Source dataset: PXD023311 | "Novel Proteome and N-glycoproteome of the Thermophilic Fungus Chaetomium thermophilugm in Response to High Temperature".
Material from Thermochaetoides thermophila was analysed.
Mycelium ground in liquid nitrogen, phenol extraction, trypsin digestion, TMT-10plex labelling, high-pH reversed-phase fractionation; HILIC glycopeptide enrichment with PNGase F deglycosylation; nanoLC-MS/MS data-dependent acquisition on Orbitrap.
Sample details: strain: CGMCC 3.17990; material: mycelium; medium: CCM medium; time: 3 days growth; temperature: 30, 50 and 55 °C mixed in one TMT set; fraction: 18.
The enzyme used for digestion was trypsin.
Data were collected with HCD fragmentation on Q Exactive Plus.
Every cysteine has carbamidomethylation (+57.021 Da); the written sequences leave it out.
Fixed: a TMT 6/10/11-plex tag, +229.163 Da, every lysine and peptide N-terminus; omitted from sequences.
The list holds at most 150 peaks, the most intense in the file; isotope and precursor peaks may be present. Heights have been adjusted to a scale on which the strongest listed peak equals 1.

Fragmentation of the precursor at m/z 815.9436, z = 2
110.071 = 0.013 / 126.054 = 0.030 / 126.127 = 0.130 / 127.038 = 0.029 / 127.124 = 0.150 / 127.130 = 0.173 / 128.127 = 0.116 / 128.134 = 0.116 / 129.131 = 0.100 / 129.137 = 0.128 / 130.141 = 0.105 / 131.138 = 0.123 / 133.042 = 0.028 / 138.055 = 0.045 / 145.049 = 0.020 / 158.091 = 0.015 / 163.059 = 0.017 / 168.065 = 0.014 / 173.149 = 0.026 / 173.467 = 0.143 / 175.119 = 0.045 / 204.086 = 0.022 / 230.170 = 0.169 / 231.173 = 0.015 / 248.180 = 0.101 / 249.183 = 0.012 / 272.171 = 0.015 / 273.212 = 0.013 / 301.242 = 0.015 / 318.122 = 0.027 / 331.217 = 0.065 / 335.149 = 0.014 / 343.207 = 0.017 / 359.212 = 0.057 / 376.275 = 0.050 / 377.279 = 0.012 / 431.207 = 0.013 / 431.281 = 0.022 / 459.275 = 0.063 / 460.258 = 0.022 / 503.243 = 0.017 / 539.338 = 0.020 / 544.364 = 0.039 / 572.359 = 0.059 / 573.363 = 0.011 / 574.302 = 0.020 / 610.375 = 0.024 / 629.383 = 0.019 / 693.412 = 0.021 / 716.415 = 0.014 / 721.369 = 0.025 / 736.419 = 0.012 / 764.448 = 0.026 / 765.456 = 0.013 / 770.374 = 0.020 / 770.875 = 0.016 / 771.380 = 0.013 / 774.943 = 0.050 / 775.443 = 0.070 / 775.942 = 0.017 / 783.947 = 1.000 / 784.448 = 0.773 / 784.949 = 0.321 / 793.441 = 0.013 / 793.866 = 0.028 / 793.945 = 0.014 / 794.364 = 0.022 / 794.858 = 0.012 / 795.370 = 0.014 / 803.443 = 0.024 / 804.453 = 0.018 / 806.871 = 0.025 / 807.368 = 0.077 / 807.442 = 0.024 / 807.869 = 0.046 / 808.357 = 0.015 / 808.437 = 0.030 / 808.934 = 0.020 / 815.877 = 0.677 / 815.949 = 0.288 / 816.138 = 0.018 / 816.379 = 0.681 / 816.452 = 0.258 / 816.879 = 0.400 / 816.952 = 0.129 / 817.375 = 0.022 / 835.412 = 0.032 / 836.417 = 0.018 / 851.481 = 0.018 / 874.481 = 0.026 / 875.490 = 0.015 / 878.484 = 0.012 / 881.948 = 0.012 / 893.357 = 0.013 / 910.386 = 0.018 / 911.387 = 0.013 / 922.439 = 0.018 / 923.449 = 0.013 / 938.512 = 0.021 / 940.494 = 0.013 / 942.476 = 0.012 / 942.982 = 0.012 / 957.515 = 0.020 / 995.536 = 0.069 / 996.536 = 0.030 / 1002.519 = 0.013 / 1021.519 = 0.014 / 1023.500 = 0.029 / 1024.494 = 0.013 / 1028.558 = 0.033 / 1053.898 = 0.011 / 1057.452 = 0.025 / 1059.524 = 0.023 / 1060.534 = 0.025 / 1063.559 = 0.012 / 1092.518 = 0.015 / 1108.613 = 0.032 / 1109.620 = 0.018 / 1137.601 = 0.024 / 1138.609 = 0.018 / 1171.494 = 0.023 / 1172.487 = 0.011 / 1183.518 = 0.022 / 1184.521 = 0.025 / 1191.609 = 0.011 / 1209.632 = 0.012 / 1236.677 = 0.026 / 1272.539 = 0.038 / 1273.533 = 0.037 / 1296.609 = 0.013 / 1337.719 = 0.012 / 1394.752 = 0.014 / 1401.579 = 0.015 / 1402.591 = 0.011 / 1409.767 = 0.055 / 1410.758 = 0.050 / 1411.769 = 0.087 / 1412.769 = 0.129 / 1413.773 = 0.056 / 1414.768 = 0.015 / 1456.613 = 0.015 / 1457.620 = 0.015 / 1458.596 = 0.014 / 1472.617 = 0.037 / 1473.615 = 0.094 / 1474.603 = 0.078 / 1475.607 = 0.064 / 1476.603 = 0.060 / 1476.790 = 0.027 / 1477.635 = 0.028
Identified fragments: 376.275 is y1 | 539.338 is y2 | 610.375 is y3 | 1002.519 is y7 | 1059.524 is y8 | 331.217 is b1 | 459.275 is b2 | 572.359 is b3 | 629.383 is b4 | 716.415 is b5 | 803.443 is b6 | 874.481 is b7 | 1021.519 is b8 | 693.412 is y4-CH4SO | 764.448 is y5-CH4SO | 851.481 is y6-CH4SO | 938.512 is y7-CH4SO | 995.536 is y8-CH4SO | 1108.613 is y9-CH4SO | 1236.677 is y10-CH4SO | 957.515 is b8-CH4SO | 1028.558 is b9-CH4SO | 431.281 is a2 | 544.364 is a3 | 783.947 is parent-CH4SO^2 | 815.949 is parent^2 | 230.170 is tag ion | 126.127 is reporter | 127.124 is reporter | 127.130 is reporter | 128.127 is reporter | 128.134 is reporter | 129.131 is reporter | 129.137 is reporter | 130.141 is reporter | 131.138 is reporter | 231.173 is tag ion isotope | 377.279 is y1 isotope | 573.363 is b3 isotope | 765.456 is y5-CH4SO isotope | 784.448 is parent-CH4SO^2 isotope | 784.949 is parent-CH4SO^2 2nd isotope | 804.453 is b6 isotope | 816.452 is parent^2 isotope | 816.952 is parent^2 2nd isotope | 875.490 is b7 isotope | 996.536 is y8-CH4SO isotope | 1060.534 is y8 isotope | 1109.620 is y9-CH4SO isotope
Peptide matches:
#1 TQIGSSAM[Oxidation]AYK	0.90
Bonds covered: 10 of 10 | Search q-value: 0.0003 | Organism: Chaetomium thermophilum
Likely interfering peptide: ETNFNSTCICR/2 at m/z 815.88, with 175.119 is y1 | 335.149 is y2 | 460.258 is b2 | 574.302 is b3 | 721.369 is b4 | 835.412 is b5 | 910.386 is y7 | 922.439 is b6 | 1057.452 is y8 | 1171.494 is y9 | 1183.518 is b8 | 1272.539 is y10 | 1296.609 is b9